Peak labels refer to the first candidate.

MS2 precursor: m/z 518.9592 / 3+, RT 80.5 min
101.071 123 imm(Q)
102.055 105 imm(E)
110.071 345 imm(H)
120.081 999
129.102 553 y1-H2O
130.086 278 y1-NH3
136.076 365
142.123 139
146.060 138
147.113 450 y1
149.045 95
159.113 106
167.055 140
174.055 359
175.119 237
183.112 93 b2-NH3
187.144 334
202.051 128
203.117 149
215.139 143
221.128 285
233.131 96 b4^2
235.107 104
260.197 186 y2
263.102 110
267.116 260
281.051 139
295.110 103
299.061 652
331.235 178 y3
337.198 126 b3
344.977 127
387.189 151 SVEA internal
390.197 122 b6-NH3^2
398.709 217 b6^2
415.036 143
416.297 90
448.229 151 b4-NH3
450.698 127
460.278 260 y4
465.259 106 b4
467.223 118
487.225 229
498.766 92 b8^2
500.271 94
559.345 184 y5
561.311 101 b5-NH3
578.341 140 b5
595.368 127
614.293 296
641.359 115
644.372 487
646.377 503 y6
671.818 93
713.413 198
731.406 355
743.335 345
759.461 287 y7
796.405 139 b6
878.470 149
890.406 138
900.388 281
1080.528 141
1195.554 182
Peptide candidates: {"KAHQLW[Dioxidation]LSVEALK": 0.90}
Modified residues: dioxidation on W6 | Precursor error: -0.5 ppm | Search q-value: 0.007 | From protein: MICOS complex subunit Mic60 (Immt, Q8CAQ8) | Protein positions: 564-576 | Measured neutral mass: 1553.856 Da | Stretches of unproven order: K1-H3

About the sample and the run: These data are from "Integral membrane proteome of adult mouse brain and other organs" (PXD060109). The origin of the sample is Mus musculus. Sample details: genotype: wild type; material: heart; extract: integral membrane fraction (carbonate-extracted); time: adult. Proteins were subjected to digestion with trypsin.